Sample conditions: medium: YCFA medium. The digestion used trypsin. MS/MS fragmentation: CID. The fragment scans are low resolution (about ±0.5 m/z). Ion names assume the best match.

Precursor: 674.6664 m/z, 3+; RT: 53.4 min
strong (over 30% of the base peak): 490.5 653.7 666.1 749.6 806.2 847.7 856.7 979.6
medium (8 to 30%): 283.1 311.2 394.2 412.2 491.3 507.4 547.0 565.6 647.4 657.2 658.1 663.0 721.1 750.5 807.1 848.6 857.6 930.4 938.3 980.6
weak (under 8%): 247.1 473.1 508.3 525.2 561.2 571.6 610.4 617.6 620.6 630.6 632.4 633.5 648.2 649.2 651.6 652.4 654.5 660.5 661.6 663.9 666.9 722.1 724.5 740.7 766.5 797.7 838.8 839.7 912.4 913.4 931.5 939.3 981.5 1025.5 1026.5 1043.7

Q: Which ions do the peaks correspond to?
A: y(15)²⁺ (749.6), y(17)²⁺ (856.7), y(16)²⁺ (806.2), y(10)²⁺ (490.5), y(10) (979.6), y(17)-H2O²⁺ (847.7), y(10) 13C (980.6), y(14)²⁺ (721.1), b(2) (311.2), b(4)-H2O (507.4), y(11)²⁺ (547.0), b(3) (412.2), y(18)²⁺ (938.3), b(8) (930.4), b(3)-H2O (394.2), a(2) (283.1), b(8)-H2O (912.4), b(9)-H2O (1025.5), y(12)²⁺ (620.6), b(4) (525.2), y(6) (610.4), b(4)-H2O 13C (508.3), b(9) (1043.7), b(8) 13C (931.5), y(7) (724.5)

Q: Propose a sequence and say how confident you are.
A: M(+15.99)YTLGSNFIPSANHAGGLR
Posterior probability: 0.99

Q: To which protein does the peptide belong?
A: Tryptophan synthase beta chain (trpB, A0A1M5W8N4, Butyrivibrio fibrisolvens), residues 327 to 345.

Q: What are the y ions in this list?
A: y6, y7, y10, y11, y12, y14, y15, y16, y17 and y18.